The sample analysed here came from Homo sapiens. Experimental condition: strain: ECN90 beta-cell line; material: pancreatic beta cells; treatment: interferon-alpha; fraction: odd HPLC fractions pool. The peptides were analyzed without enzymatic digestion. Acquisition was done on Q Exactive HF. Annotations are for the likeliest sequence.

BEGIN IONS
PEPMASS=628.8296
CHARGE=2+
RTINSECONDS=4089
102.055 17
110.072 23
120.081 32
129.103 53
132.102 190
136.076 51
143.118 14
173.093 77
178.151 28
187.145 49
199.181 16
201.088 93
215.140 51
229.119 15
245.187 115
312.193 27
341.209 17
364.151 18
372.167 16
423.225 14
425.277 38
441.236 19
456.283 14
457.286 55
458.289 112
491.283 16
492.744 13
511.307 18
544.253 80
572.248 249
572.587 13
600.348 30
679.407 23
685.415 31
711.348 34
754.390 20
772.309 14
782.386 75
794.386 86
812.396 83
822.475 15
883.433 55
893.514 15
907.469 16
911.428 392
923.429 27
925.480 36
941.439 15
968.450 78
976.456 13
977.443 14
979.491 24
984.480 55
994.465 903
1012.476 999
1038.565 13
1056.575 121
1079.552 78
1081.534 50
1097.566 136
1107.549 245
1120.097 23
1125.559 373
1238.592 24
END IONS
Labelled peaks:
ion	m/z
y1	132.102
y2	245.187
y6	685.415
y7	822.475
y8	893.514
y9	1056.575
b2	201.088
b3	364.151
b5	572.248
b7	782.386
b8	911.428
b9	1012.476
b10	1125.559
y9-H2O	1038.565
b9-H2O	994.465
b10-H2O	1107.549
a2	173.093
a5	544.253
a7	754.390
a8	883.433
a9	984.480
a10	1097.566
internal TL-CO	187.145
internal TL	215.140
internal YAH	372.167
internal PLET	441.236
imm. E	102.055
imm. H	110.072
imm. Y	136.076
Putative peptide: AEYAHPLETLI
Probability: 99%
Lower-ranked matches: none found
Mods: none; Calculated monoisotopic mass: 1255.6449 Da; Mass error: -0.2 ppm; Matched intensity: 79%; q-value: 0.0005; From protein: Methylsterol monooxygenase 1 (MSMO1, Q15800); Location: 184-194; Protein's organism: Homo sapiens; Measured neutral mass: 1255.645 Da; Residues whose order the peaks leave open: A1-E2, P6-L7